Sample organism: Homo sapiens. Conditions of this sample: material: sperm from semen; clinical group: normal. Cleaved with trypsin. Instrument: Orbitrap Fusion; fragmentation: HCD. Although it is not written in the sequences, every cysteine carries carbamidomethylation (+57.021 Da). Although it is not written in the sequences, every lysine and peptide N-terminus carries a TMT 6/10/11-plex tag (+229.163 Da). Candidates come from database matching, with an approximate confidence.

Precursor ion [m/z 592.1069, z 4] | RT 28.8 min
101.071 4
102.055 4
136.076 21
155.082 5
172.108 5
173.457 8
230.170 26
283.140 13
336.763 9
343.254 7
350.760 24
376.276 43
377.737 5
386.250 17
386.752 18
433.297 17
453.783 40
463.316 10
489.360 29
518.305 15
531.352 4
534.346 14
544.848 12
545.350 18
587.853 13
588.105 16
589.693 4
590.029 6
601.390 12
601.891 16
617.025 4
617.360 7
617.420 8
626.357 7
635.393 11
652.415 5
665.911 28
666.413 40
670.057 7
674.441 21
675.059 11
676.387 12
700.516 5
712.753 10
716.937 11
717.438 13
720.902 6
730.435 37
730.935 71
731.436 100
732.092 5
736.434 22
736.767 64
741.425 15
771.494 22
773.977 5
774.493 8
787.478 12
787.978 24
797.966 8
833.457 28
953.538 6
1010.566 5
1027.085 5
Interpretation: LKPQYLEELPGQLK with a sodium ion in place of a proton (+21.982 Da) (unlocalised)
Estimated confidence: 90%
Also possible: none
From protein: Glutathione S-transferase Mu 3 (GSTM3, P21266); Protein's organism: Homo sapiens; Precursor neutral mass: 2364.398 Da
Peak annotations:
101.071 → Q immonium
102.055 → E immonium
136.076 → Y immonium
230.170 → tag ion
283.140 → int(PGQ)
343.254 → b1
350.760 → b2^2
376.276 → y1
377.737 → y5-NH3^2
386.250 → y5^2
463.316 → b4^2
489.360 → y2
518.305 → y7^2
544.848 → b5^2
587.853 → prec-NH3^4
588.105 → prec-NH3^4 isotope
601.390 → b6^2
601.891 → b6^2 isotope
617.420 → y3
665.911 → b7^2
666.413 → b7^2 isotope
674.441 → y4
675.059 → y13^3
700.516 → b2
720.902 → y10^2
741.425 → b8^2
771.494 → y5
797.966 → b9^2
833.457 → y12^2